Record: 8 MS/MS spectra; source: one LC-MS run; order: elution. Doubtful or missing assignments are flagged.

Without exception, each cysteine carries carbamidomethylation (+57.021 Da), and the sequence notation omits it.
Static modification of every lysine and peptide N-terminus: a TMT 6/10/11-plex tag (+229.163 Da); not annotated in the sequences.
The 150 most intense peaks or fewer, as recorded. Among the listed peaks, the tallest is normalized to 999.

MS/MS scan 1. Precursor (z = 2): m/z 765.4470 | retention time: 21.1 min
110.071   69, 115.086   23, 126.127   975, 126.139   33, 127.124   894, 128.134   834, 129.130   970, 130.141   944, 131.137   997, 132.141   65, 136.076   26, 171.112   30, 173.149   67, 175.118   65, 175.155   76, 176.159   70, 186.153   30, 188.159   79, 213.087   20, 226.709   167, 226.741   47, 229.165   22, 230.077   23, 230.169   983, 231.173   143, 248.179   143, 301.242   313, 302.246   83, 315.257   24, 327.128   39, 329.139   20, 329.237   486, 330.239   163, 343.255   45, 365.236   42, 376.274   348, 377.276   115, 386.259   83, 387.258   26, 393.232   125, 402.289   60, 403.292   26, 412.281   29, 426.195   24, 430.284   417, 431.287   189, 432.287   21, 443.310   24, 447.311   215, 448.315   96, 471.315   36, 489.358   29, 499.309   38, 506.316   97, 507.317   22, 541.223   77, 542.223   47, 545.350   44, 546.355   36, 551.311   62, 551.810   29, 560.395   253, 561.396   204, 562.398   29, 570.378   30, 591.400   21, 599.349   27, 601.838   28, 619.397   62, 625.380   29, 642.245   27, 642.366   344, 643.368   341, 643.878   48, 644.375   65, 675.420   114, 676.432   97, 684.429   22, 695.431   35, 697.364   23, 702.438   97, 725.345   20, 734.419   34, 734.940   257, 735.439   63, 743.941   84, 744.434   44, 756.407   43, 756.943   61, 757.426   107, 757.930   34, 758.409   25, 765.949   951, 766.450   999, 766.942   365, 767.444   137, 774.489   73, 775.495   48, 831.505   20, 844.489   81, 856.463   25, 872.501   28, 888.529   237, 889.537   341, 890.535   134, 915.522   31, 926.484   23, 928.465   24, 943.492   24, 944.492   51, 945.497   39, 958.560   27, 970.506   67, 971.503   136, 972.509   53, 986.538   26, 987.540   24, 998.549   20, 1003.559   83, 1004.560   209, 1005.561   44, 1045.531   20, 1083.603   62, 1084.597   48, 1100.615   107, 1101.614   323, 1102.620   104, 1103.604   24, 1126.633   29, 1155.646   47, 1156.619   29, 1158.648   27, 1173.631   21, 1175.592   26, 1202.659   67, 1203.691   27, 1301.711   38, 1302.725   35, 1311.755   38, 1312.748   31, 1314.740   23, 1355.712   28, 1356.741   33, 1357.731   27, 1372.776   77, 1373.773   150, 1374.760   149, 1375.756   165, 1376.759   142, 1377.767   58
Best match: VTPN[Deamidated]NVDIAK
Confidence: confident, 98%
Next best: none
Mass error: -4.7 ppm
Backbone bonds with an ion: 9 of 9
Fragment assignments: reporter ion at 126.127 | reporter ion at 127.124 | reporter ion at 128.134 | reporter ion at 129.130 | reporter ion at 130.141 | reporter ion at 131.137 | reporter ion isotope at 132.141 | tag ion at 230.169 | tag ion isotope at 231.173 | a1 at 301.242 | a1 isotope at 302.246 | int(PN[Deamidated]N) at 327.128 | int(N[Deamidated]NV) at 329.139 | b1 at 329.237 | b1 isotope at 330.239 | y1 at 376.274 | y1 isotope at 377.276 | a2 at 402.289 | a2 isotope at 403.292 | int(PN[Deamidated]NV) at 426.195 | b2 at 430.284 | b2 isotope at 431.287 | b2 2nd isotope at 432.287 | y2 at 447.311 | y2 isotope at 448.315 | int(PN[Deamidated]NVD) at 541.223 | int(PN[Deamidated]NVD) isotope at 542.223 | y3 at 560.395 | b4 at 642.366 | y4 at 675.420 | y4 isotope at 676.432 | b5 at 756.407 | y5 at 774.489 | y5 isotope at 775.495 | y6 at 888.529 | b7 at 970.506 | y7-NH3 at 986.538 | y7-NH3 isotope at 987.540 | y7 at 1003.559 | y8 at 1100.615

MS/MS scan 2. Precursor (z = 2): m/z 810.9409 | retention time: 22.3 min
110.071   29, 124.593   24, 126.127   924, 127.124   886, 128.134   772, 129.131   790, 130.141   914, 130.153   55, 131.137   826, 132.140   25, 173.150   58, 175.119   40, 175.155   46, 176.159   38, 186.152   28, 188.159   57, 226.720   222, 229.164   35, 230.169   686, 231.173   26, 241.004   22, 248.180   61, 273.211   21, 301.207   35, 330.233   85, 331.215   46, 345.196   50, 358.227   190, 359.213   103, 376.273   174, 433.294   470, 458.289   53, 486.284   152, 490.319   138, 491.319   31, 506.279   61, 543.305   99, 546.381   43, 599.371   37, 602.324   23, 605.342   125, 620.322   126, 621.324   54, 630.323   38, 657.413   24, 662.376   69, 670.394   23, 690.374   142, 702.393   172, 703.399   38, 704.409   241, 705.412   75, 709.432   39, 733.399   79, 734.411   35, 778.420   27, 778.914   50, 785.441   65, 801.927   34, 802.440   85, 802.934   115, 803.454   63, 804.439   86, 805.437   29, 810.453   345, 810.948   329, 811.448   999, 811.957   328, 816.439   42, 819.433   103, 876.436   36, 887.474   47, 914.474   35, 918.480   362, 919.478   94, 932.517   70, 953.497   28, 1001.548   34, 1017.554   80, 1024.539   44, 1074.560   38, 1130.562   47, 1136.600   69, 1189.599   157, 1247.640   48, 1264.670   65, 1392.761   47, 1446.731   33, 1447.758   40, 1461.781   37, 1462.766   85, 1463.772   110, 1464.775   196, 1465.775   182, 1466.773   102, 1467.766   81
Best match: EFNLANPDNK as its M+1 isotope
Confidence: confident, 99%
Next best: none
Backbone bonds with an ion: 9 of 9
Fragment assignments: reporter ion at 126.127 | reporter ion at 127.124 | reporter ion at 128.134 | reporter ion at 129.131 | reporter ion at 130.141 | reporter ion at 131.137 | reporter ion isotope at 132.140 | tag ion at 230.169 | tag ion isotope at 231.173 | a1 at 331.215 | b1 at 359.213 | y1 at 376.273 | y2 at 490.319 | y2 isotope at 491.319 | b2 at 506.279 | y3 at 605.342 | b3 at 620.322 | b3 isotope at 621.324 | y4 at 702.393 | y4 isotope at 703.399 | a4 at 705.412 | b4 at 733.399 | b4 isotope at 734.411 | p-NH3 2+ at 801.927 | p-NH3 2+ isotope at 802.440 | p-NH3 2+ 2nd isotope at 802.934 | b5 at 804.439 | b5 isotope at 805.437 | y5 at 816.439 | y6 at 887.474 | b6 at 918.480 | b6 isotope at 919.478 | b8 at 1130.562

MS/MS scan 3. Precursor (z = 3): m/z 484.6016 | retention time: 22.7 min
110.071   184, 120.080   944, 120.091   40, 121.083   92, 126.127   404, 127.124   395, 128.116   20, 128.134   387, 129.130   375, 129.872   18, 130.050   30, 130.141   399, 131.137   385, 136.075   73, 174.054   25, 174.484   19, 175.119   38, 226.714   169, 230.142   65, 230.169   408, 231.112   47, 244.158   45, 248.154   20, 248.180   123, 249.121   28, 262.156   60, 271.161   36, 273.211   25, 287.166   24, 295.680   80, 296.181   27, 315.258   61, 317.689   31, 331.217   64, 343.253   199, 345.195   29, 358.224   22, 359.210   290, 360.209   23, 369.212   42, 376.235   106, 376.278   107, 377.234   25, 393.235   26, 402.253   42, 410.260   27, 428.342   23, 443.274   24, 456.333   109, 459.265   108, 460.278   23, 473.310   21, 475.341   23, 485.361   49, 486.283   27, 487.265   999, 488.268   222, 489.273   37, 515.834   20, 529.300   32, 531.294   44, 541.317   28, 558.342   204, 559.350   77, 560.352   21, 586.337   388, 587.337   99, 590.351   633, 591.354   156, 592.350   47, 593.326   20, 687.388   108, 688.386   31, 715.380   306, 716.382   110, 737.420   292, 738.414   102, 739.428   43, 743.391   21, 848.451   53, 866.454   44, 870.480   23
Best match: EQVEFMT[Dehydrated]K
Confidence: fairly confident, 85%
Next best: something unlisted [doubtful, 15%]
Mass error: -4.5 ppm
Backbone bonds with an ion: 6 of 7
Fragment assignments: imm F at 120.080 | imm F isotope at 121.083 | reporter ion at 126.127 | reporter ion at 127.124 | reporter ion at 128.134 | reporter ion at 129.130 | reporter ion at 130.141 | reporter ion at 131.137 | tag ion at 230.169 | y3-NH3 2+ at 287.166 | y3 2+ at 295.680 | y3 2+ isotope at 296.181 | a1 at 331.217 | b1 at 359.210 | y4-H2O 2+ at 360.209 | y4 2+ at 369.212 | y1 at 376.278 | b2 at 487.265 | b2 isotope at 488.268 | b2 2nd isotope at 489.273 | a3 at 558.342 | a3 isotope at 559.350 | a3 2nd isotope at 560.352 | b3 at 586.337 | b3 isotope at 587.337 | y3 at 590.351 | y3 isotope at 591.354 | y3 2nd isotope at 592.350 | a4 at 687.388 | a4 isotope at 688.386 | b4 at 715.380 | b4 isotope at 716.382 | y4 at 737.420 | y4 isotope at 738.414 | y4 2nd isotope at 739.428 | y5-H2O at 848.451 | y5 at 866.454

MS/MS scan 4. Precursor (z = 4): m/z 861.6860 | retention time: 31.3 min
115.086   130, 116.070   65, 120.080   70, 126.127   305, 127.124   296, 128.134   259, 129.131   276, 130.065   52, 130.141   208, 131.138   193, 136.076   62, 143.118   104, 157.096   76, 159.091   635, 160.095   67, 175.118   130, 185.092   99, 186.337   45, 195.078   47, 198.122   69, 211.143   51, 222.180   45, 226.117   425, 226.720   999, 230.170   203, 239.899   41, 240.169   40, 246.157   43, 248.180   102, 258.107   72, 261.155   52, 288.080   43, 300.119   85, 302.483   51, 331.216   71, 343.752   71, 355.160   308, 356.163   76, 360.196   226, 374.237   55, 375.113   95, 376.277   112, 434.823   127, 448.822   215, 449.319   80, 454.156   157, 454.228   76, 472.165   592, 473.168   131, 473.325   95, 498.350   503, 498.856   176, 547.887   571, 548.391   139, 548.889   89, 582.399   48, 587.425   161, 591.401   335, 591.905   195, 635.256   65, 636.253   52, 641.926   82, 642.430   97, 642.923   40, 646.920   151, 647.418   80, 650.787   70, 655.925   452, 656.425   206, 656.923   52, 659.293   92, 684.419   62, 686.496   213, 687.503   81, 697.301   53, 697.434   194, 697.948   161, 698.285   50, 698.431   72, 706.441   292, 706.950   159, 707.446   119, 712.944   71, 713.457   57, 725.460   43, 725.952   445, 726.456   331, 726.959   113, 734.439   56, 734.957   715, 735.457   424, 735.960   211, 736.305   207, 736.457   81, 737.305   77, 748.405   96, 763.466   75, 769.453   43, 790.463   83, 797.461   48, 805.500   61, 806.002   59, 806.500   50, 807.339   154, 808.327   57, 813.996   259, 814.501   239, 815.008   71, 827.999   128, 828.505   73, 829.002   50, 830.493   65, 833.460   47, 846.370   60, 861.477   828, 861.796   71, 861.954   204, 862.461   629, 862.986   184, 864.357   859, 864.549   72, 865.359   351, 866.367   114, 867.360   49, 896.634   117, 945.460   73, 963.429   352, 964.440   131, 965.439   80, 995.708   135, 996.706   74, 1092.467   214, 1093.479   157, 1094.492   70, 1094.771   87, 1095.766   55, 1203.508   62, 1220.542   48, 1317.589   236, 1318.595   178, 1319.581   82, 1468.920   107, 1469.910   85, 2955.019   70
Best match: KVPIVVSETGWPSN[Deamidated]GDPQEVGATCDNAR as its M+1 isotope
Confidence: fairly confident, 85%
Next best: something unlisted [doubtful, 15%]
Backbone bonds with an ion: 21 of 27
Fragment assignments: reporter ion at 126.127 | reporter ion at 127.124 | reporter ion at 128.134 | reporter ion at 129.131 | reporter ion at 130.141 | reporter ion at 131.138 | int(VG) at 157.096 | imm W at 159.091 | imm W isotope at 160.095 | y1 at 175.118 | int(PS) at 185.092 | int(PQ-CO) at 198.122 | int(PI) at 211.143 | int(PQ) at 226.117 | tag ion at 230.170 | y2 at 246.157 | int(QE) at 258.107 | int(N[Deamidated]GD) at 288.080 | int(PSN[Deamidated]) at 300.119 | b2 2+ at 343.752 | int(PQE) at 355.160 | int(PQE) isotope at 356.163 | y3 at 360.196 | int(SN[Deamidated]GD) at 375.113 | b4 2+ at 448.822 | b4 2+ isotope at 449.319 | int(PQEV) at 454.228 | int(PSN[Deamidated]GD) at 472.165 | int(PSN[Deamidated]GD) isotope at 473.168 | b5 2+ at 498.350 | b5 2+ isotope at 498.856 | b6 2+ at 547.887 | b6 2+ isotope at 548.391 | b6 2+ 2nd isotope at 548.889 | b7-H2O 2+ at 582.399 | b1 at 587.425 | b7 2+ at 591.401 | b7 2+ isotope at 591.905 | y5 at 635.256 | y5 isotope at 636.253 | b8-H2O 2+ at 646.920 | b8-H2O 2+ isotope at 647.418 | y12-NH3 2+ at 650.787 | b8 2+ at 655.925 | b8 2+ isotope at 656.425 | b8 2+ 2nd isotope at 656.923 | y12 2+ at 659.293 | b2 at 686.496 | b2 isotope at 687.503 | b9-H2O 2+ at 697.434 | b9-NH3 2+ at 697.948 | b9 2+ at 706.441 | b9 2+ isotope at 706.950 | b9 2+ 2nd isotope at 707.446 | b10-H2O 2+ at 725.952 | b10-H2O 2+ isotope at 726.456 | b10-H2O 2+ 2nd isotope at 726.959 | b10 2+ at 734.957 | b10 2+ isotope at 735.457 | b10 2+ 2nd isotope at 735.960 | y6 at 736.305 | b10 2+ 3rd isotope at 736.457 | y6 isotope at 737.305 | y7 at 807.339 | b11 2+ at 827.999 | b11 2+ isotope at 828.505 | b11 2+ 2nd isotope at 829.002 | y8 at 864.357 | y8 isotope at 865.359 | y8 2nd isotope at 866.367 | y8 3rd isotope at 867.360 | b4 at 896.634 | y9 at 963.429 | y9 isotope at 964.440 | y9 2nd isotope at 965.439 | b5 at 995.708 | b5 isotope at 996.706 | y10 at 1092.467 | y10 isotope at 1093.479 | y10 2nd isotope at 1094.492 | b6 at 1094.771 | b6 isotope at 1095.766 | y11-NH3 at 1203.508 | y11 at 1220.542 | y12 at 1317.589 | y12 isotope at 1318.595 | y12 2nd isotope at 1319.581 | b10 at 1468.920 | b10 isotope at 1469.910

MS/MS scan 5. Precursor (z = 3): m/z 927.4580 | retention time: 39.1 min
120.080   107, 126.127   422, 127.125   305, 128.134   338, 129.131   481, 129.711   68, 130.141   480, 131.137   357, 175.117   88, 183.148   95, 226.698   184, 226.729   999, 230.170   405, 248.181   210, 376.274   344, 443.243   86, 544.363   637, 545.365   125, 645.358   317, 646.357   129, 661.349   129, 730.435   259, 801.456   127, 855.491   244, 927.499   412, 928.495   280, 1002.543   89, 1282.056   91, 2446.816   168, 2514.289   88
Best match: MGINPIM[Oxidation]MSAGELESGN[Deamidated]AGEPAK as its M+1 isotope
Confidence: fairly confident, 85%
Next best: something unlisted [doubtful, 15%]
Backbone bonds with an ion: 7 of 22
Fragment assignments: reporter ion at 126.127 | reporter ion at 127.125 | reporter ion at 128.134 | reporter ion at 129.131 | reporter ion at 130.141 | reporter ion at 131.137 | tag ion at 230.170 | y1 at 376.274 | y3 at 544.363 | y3 isotope at 545.365 | b4 at 645.358 | b4 isotope at 646.357 | y5 at 730.435 | y6 at 801.456 | b6 at 855.491 | b7 at 1002.543

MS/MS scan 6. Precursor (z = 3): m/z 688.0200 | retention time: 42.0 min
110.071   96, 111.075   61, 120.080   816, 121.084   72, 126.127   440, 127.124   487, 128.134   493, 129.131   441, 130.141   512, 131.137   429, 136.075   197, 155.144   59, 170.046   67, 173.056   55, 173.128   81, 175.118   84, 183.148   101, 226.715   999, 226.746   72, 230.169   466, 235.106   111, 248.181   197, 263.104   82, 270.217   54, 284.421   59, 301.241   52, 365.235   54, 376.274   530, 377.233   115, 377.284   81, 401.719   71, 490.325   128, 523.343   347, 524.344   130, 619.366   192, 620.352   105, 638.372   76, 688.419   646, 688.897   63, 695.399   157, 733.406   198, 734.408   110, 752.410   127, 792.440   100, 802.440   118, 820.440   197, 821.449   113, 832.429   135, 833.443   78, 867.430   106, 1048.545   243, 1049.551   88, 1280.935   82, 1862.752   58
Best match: FLENSLDFN[Deamidated]GGDFK
Confidence: fairly confident, 90%
Next best: none
Mass error: -3.8 ppm
Backbone bonds with an ion: 12 of 13
Fragment assignments: imm F at 120.080 | imm F isotope at 121.084 | reporter ion at 126.127 | reporter ion at 127.124 | reporter ion at 128.134 | reporter ion at 129.131 | reporter ion at 130.141 | reporter ion at 131.137 | int(N[Deamidated]G) at 173.056 | tag ion at 230.169 | int(DF-CO) at 235.106 | int(DF) at 263.104 | y1 at 376.274 | b1 at 377.233 | y1 isotope at 377.284 | b2 at 490.325 | y2 at 523.343 | y2 isotope at 524.344 | b3 at 619.366 | y3-H2O at 620.352 | y3 at 638.372 | y4 at 695.399 | b4 at 733.406 | b4 isotope at 734.408 | y5 at 752.410 | a5 at 792.440 | b5-H2O at 802.440 | b5 at 820.440 | b5 isotope at 821.449 | y6 at 867.430 | b7 at 1048.545 | b7 isotope at 1049.551

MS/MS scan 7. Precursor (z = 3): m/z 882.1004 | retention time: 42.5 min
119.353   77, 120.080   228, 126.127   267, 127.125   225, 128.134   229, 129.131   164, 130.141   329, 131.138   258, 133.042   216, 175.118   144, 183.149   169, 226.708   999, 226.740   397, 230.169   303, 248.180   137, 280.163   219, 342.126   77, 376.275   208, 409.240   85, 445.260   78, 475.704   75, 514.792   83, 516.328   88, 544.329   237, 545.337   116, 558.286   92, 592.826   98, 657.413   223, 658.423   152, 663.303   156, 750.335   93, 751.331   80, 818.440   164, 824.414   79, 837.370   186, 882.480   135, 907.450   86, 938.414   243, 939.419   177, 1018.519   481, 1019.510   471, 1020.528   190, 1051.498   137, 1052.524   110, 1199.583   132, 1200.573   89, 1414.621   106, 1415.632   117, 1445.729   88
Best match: SQVLCSNPISEFLTSSGTSGGER as its M+2 isotope
Confidence: confident, 99%
Next best: none
Backbone bonds with an ion: 11 of 22
Fragment assignments: imm F at 120.080 | reporter ion at 126.127 | reporter ion at 127.125 | reporter ion at 128.134 | reporter ion at 129.131 | reporter ion at 130.141 | reporter ion at 131.138 | imm C(cam) at 133.042 | y1 at 175.118 | tag ion at 230.169 | b2 at 445.260 | a3 at 516.328 | b3 at 544.329 | b3 isotope at 545.337 | b4 at 657.413 | b4 isotope at 658.423 | y7 at 663.303 | y8 at 750.335 | y8 isotope at 751.331 | y9 at 837.370 | y10 at 938.414 | y10 isotope at 939.419 | b7 at 1018.519 | b7 isotope at 1019.510 | b7 2nd isotope at 1020.528 | y11 at 1051.498 | y14 at 1414.621 | y14 isotope at 1415.632

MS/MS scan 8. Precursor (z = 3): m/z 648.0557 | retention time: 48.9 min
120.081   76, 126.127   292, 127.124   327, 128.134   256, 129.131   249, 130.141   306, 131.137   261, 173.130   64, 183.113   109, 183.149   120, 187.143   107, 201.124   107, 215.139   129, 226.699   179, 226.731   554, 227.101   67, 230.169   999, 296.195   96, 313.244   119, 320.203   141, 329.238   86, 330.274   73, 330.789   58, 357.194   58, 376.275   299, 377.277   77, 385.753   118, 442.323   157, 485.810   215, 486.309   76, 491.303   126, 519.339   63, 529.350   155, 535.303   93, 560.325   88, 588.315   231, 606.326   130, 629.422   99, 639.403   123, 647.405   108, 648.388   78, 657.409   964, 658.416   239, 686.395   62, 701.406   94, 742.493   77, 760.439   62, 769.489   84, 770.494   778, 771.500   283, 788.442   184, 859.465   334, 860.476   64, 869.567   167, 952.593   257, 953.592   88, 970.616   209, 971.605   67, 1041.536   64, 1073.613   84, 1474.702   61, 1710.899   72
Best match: VISQLVTLASID[Dehydrated]DK
Confidence: tentative, 60%
Next best: VISQLVTLAS[Dehydrated]IDDK [doubtful, 25%]; something unlisted [doubtful, 15%]
The fragments leave the site open.
Fragment assignments (top candidate): reporter ion at 126.127 | reporter ion at 127.124 | reporter ion at 128.134 | reporter ion at 129.131 | reporter ion at 130.141 | reporter ion at 131.137 | int(IS-CO) at 173.130 | int(IS-H2O) at 183.113 | int(TL-CO) at 187.143 | int(IS) at 201.124 | int(TL) at 215.139 | tag ion at 230.169 | b1 at 329.238 | y1 at 376.275 | y1 isotope at 377.277 | b2 at 442.323 | y2 at 491.303 | b3 at 529.350 | y3 at 588.315 | a4 at 629.422 | b4-H2O at 639.403 | b4 at 657.409 | b4 isotope at 658.416 | y4 at 701.406 | a5 at 742.493 | b5 at 770.494 | b5 isotope at 771.500 | y5 at 788.442 | y6 at 859.465 | y6 isotope at 860.476 | b6 at 869.567 | b7-H2O at 952.593 | b7-H2O isotope at 953.592 | b7 at 970.616 | b7 isotope at 971.605 | y8 at 1073.613

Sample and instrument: Species sampled: Arabidopsis thaliana. Proteins were digested with trypsin. Mass spectrometer Q Exactive, fragmentation HCD.